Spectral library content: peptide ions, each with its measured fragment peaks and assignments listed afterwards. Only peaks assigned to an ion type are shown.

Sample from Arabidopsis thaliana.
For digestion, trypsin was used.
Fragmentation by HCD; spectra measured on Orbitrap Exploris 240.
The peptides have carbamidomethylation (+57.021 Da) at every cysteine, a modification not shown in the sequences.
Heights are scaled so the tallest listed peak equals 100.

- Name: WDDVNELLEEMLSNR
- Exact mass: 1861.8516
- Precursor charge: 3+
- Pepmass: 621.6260
159.09; 51 [imm. W]
175.12; 37 [y1]
289.16; 22 [y2]
376.20; 82 [y3]
489.28; 84 [y4]
742.27; 19 [b6-NH3]
749.36; 52 [y6]
759.30; 27 [b6]
878.40; 100 [y7]
991.48; 38 [y8]
Match confidence: almost certain

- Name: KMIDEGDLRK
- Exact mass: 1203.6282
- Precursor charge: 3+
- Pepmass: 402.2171
112.09; 9 [imm. R-NH3]
129.10; 100 [y1-H2O]
130.09; 32 [y1-NH3]
147.11; 41 [y1]
208.65; 20 [y3 2+]
294.68; 17 [y5 2+]
350.19; 13 [y6-H2O 2+]
359.20; 9 [y6 2+]
416.30; 20 [y3]
471.23; 10 [b4-NH3]
473.25; 10 [y8 2+]
488.25; 10 [b4]
588.35; 20 [y5]
717.38; 10 [y6]
832.42; 18 [y7]
Match confidence: almost certain